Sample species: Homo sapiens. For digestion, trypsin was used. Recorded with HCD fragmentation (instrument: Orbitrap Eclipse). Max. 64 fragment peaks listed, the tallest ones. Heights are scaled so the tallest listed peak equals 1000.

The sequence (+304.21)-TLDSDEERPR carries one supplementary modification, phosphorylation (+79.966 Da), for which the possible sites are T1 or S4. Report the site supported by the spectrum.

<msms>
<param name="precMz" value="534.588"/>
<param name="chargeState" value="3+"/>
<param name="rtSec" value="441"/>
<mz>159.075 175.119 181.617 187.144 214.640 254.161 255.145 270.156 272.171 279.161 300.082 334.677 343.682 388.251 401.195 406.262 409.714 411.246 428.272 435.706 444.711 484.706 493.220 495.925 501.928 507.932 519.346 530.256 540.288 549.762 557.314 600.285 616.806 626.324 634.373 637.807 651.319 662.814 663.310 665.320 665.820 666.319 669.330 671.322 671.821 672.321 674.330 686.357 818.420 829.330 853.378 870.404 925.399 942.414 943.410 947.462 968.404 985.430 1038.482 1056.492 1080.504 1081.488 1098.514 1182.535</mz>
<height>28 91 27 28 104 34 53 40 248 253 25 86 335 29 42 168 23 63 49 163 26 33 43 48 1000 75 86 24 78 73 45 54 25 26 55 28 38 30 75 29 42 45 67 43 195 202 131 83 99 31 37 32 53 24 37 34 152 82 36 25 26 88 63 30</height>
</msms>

S4 bears the modification, and the peptide is (+304.21)-TLDS(+79.97)DEERPR. Localization to S4 is in line with b1 at 406.262, b2 at 519.346 and b3 at 634.373; localization to T1 is not.

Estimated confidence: 99%
Labelled peaks: precursor-H3PO4+++ = 501.928 | y5++ = 343.682 | y4++ = 279.161 | y2 = 272.171 | b1 = 406.262 | y7-H3PO4++ = 435.706 | y3++ = 214.640 | b5-H3PO4 = 818.420 | y1 = 175.119 | y5-H2O++ = 334.677 | b2 = 519.346 | y5 = 686.357 | y8-H3PO4 = 985.430 | y4-NH3 = 540.288 | y9-H3PO4++ = 549.762 | y5-NH3 = 669.330 | y3-NH3 = 411.246 | y9-H3PO4 = 1098.514 | b3 = 634.373 | y2-NH3 = 255.145 | y3 = 428.272 | y4 = 557.314 | y8-H3PO4++ = 493.220 | y6++ = 401.195 | y4-H2O++ = 270.156 | y2-H2O = 254.161 | b6-H3PO4 = 947.462 | y7-H3PO4 = 870.404 | b8-H3PO4++ = 616.806